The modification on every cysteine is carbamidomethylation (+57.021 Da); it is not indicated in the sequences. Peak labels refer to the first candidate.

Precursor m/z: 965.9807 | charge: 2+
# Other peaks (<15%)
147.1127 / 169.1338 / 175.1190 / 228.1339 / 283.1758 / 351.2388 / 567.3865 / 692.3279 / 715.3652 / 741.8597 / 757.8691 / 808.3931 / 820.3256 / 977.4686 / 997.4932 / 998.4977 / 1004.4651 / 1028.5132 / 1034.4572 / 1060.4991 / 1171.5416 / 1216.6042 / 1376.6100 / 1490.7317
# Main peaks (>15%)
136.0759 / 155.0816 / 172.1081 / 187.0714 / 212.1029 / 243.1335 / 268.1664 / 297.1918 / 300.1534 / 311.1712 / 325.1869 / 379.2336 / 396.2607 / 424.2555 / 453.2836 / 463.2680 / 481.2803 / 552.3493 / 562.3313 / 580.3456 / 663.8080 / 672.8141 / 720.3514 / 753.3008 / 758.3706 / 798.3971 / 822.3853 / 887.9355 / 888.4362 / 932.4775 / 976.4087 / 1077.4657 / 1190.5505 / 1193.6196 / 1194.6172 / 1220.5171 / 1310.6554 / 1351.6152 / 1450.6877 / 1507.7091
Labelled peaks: 798.3971 -> y7; 1060.4991 -> y9; 1351.6152 -> y11; 1450.6877 -> y12; 1507.7091 -> y13; 887.9355 -> y16++; 311.1712 -> b4; 424.2555 -> b5; 481.2803 -> b6; 580.3456 -> b7; 243.1335 -> y2-H2O; 300.1534 -> y3-H2O; 463.2680 -> b6-H2O; 562.3313 -> b7-H2O; 741.8597 -> b14-H2O++; 283.1758 -> a4; 396.2607 -> a5; 453.2836 -> a6; 552.3493 -> a7; 212.1029 -> int(GPG); 228.1339 -> int(GLG); 268.1664 -> int(PGL); 325.1869 -> int(GPGL); 136.0759 -> imm Y; 888.4362 -> y16++ M+1
Candidates: {"VGPGLGVYQFDHETLGEL": 0.90}
Molecular formula: C88H131N21O28; Theoretical neutral mass: 1929.9472 Da; Mass error: -0.2 ppm; Matched intensity: 51%; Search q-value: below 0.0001; Source protein: Ferritin (NEMVEDRAFT_v1g191126, A7SLM6); Position in protein: 154-171; Organism: Nematostella vectensis; Neutral mass: 1929.947 Da

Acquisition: Species of origin: Nematostella vectensis. Digestion enzyme: trypsin. Note that the data were acquired on Q Exactive with HCD fragmentation.